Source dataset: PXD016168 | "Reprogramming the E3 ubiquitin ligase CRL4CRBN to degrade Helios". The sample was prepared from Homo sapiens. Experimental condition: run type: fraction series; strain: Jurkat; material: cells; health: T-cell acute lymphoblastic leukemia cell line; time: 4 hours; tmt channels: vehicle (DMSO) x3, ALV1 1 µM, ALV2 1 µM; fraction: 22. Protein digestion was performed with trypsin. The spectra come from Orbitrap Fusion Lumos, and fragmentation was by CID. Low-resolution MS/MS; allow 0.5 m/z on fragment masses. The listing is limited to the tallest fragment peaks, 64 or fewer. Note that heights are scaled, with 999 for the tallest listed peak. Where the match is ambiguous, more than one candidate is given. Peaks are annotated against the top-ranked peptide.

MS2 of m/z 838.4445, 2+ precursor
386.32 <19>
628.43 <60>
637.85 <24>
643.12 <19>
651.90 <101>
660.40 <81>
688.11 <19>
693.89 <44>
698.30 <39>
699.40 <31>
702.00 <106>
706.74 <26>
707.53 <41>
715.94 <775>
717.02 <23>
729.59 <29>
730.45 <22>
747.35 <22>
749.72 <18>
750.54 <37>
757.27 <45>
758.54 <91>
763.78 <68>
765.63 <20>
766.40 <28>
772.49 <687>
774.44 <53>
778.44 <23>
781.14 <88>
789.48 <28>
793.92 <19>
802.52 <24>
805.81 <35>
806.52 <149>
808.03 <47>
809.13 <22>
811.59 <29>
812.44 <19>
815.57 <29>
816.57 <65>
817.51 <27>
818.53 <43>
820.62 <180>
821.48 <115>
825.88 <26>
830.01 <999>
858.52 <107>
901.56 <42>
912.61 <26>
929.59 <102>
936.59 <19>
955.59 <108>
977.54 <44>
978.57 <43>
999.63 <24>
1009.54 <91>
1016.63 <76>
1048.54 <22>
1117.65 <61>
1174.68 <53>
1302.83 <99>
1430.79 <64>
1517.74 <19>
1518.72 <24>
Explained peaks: y6 at 660.40, y7 +S at 747.35, y8 +A at 818.53, y10 +TE at 1048.54, b1 +[TMT6plex]-R at 386.32, b3 +LE at 628.43, b4 +T at 729.59, b5 +E at 858.52, b6 +A at 929.59, b7 +S at 1016.63, b8 +T at 1117.65, b9 +G at 1174.68, b10 +Q at 1302.83, b10^2 at 651.90, b11 +Q at 1430.79, b11^2 at 715.94, b12^2 +L at 772.49, b6-NH3 at 912.61, b7-NH3 at 999.63, a6 at 901.56
Possible identities:
1) [TMT6plex]-RLETEASTGQQLN - 0.99
PTMs: a TMT 6/10/11-plex tag on the N-terminus; Elemental formula: C66[13C]4H119N20[15N]O26; Monoisotopic mass: 1674.8740 Da; Precursor error: +0.3 ppm; Bonds covered: 11 of 12; Protein: Mini-chromosome maintenance complex-binding protein (MCMBP, Q9BTE3); Residues: 205-217; Organism: Homo sapiens